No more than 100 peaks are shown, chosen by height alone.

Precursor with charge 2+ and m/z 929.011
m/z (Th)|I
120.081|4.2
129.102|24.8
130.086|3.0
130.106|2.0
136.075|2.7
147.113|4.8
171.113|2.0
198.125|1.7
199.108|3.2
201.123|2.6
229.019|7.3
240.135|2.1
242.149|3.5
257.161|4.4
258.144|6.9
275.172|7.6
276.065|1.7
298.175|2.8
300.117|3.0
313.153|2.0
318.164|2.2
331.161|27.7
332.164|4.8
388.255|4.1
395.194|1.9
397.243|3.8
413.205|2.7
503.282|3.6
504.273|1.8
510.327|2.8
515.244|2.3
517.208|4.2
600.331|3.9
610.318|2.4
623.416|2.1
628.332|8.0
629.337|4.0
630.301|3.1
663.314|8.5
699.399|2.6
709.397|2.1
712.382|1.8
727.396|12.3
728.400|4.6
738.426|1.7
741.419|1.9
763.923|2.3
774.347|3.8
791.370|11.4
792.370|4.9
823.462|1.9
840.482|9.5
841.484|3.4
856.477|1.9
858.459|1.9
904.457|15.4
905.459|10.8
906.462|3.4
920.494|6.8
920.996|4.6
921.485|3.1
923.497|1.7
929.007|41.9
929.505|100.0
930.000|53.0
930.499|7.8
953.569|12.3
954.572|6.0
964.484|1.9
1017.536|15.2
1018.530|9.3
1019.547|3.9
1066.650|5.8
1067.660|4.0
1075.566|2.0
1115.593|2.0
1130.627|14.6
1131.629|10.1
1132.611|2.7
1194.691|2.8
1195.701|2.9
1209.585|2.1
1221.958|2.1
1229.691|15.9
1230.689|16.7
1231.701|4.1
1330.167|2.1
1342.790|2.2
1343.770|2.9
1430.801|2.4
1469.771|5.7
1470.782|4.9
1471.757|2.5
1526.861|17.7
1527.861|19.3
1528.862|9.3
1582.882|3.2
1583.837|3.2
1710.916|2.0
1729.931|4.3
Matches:
1. KSDPSIVLLLQC[+57.0215]DIQK (confidence 0.99)
Chemical formula: C81H141N21O26S
Monoisotopic mass: 1856.0077 Da
Bond coverage: 12 of 15
From protein: Visinin-like protein 1 (VSNL1, P62760)
Location: 176-191
Protein's organism: Homo sapiens
Neutral mass: 1856.007 Da
Stretches of unproven order: K1-D3, P4-S5
Annotated peaks: {"929.01": "precursor^2", "331.16": "b(3)", "129.10": "y(1)-18", "1527.86": "y(13) isotope", "1526.86": "y(13)", "1230.69": "y(10) isotope", "1229.69": "y(10)", "904.46": "y(7)", "1017.54": "y(8)", "1130.63": "y(9)", "953.57": "b(9)", "727.40": "b(7)", "791.37": "y(6)", "905.46": "y(7) isotope", "1131.63": "y(9) isotope", "840.48": "b(8)", "1018.53": "y(8) isotope", "1528.86": "y(13) 2nd isotope", "663.31": "y(5)", "628.33": "b(6)", "275.17": "y(2)", "258.14": "y(2)-17", "920.49": "precursor-17^2", "954.57": "b(9) isotope", "1066.65": "b(10)", "1469.77": "b(13)", "792.37": "y(6) isotope", "1470.78": "b(13) isotope", "147.11": "y(1)", "332.16": "b(3) isotope", "728.40": "b(7) isotope", "921.00": "precursor-17^2 isotope", "257.16": "y(2)-18", "517.21": "int(LQC[+57.0215]D)", "1231.70": "y(10) 2nd isotope", "388.26": "y(3)", "629.34": "b(6) isotope", "1067.66": "b(10) isotope", "600.33": "a(6)", "397.24": "int(PSIV)", "774.35": "y(6)-17", "503.28": "y(4)", "242.15": "int(LQ)", "841.48": "b(8) isotope", "906.46": "y(7) 2nd isotope", "199.11": "b(2)-17", "130.09": "y(1)-17", "300.12": "int(SDP)", "1195.70": "b(11) isotope", "510.33": "int(PSIVL)", "298.18": "int(PSI)", "1194.69": "b(11)", "413.21": "int(DPSI)", "201.12": "int(SI)", "699.40": "a(7)", "610.32": "b(6)-18", "515.24": "b(5)", "763.92": "y(13)^2", "1342.79": "y(11)", "623.42": "int(PSIVLL)", "709.40": "b(7)-18", "313.15": "b(3)-18", "130.11": "y(1)-18 isotope", "1710.92": "b(15)", "823.46": "b(8)-17", "276.07": "int(C[+57.0215]D)", "198.13": "b(2)-18"}

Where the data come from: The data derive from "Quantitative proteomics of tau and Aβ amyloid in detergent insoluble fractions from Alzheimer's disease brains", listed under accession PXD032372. Organism: Homo sapiens. Sample details: material: frontal cortex; clinical group: Alzheimer's disease. Peptides were generated by digestion with Lys-N. Spectra from Orbitrap Eclipse, fragmentation method HCD.